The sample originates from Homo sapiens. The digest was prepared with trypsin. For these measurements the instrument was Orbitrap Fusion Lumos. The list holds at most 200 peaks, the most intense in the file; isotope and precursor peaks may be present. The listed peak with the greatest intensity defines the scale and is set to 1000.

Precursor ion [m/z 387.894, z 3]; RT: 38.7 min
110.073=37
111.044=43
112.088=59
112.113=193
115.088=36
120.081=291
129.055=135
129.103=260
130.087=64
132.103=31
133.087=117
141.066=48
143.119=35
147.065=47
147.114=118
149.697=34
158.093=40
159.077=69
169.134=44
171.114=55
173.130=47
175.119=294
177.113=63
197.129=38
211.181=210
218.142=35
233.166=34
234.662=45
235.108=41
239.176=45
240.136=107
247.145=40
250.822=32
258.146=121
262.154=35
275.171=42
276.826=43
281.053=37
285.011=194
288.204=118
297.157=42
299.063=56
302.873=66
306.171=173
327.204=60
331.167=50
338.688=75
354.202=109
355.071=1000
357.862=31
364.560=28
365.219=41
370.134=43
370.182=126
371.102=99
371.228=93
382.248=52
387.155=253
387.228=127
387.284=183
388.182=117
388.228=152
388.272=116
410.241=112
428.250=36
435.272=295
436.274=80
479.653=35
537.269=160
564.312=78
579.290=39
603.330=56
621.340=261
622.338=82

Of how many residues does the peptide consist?
10 amino acid residues.

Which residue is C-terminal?
The residue is arginine (R).

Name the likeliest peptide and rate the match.
EKGLLGEFLR
Match probability: 99%

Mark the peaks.
immonium R-NH3 at 112.088 | immonium F at 120.081 | y1-NH3 at 158.093 | y1 at 175.119 | y3^2+ at 218.142 | b2-H2O at 240.136 | b2 at 258.146 | y2 at 288.204 | b3-H2O at 297.157 | b4-H2O at 410.241 | b4 at 428.250 | y3 at 435.272 | y3 iso1 at 436.274 | y4 at 564.312 | y5-H2O at 603.330 | y5 at 621.340 | y5 iso1 at 622.338

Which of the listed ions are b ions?
b2 and b4.

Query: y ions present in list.
y1, y2, y3, y4 and y5.